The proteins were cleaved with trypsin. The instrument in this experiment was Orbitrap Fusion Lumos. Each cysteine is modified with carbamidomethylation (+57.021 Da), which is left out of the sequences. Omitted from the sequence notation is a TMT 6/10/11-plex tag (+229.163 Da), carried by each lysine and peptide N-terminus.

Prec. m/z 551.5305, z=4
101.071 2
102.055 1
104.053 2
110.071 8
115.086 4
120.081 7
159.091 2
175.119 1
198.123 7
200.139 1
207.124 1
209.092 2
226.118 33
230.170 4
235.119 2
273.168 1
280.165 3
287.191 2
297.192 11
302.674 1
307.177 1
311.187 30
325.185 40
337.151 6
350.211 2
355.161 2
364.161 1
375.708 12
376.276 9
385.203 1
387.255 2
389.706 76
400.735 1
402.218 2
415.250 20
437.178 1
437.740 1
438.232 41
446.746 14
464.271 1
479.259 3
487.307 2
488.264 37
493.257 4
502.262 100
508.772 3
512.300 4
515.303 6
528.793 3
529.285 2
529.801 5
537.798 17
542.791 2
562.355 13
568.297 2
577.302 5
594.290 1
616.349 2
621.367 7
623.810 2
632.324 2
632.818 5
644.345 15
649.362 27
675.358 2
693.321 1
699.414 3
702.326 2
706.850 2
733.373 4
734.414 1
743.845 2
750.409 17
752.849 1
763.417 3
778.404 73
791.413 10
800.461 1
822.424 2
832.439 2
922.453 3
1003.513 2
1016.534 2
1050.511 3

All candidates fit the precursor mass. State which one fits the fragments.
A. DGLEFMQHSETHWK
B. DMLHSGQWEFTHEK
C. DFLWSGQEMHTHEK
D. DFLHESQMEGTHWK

Option: A; peptide: DGLEFMQHSETHWK.

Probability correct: 0.99
Fragment matches: {"101.07": "imm. Q", "102.06": "imm. E", "104.05": "imm. M", "110.07": "imm. H", "120.08": "imm. F", "159.09": "imm. W", "230.17": "whole tag", "273.17": "y2-NH3++", "350.21": "y3++", "376.28": "y1+", "385.20": "y7+++", "400.74": "y4++", "402.22": "b2+", "487.31": "a3+", "508.77": "y6++", "515.30": "b3+", "562.36": "y2+", "568.30": "y7-H2O++", "577.30": "y7++", "594.29": "b8++", "616.35": "a4+", "632.32": "y8-H2O++", "632.82": "y8-NH3++", "644.35": "b4+", "693.32": "b10-H2O++", "699.41": "y3+", "702.33": "b10++", "706.85": "y9++", "743.85": "b11-H2O++", "752.85": "b11++", "763.42": "a5+", "791.41": "b5+", "800.46": "y4+", "922.45": "b6+", "1016.53": "y6+", "1050.51": "b7+"}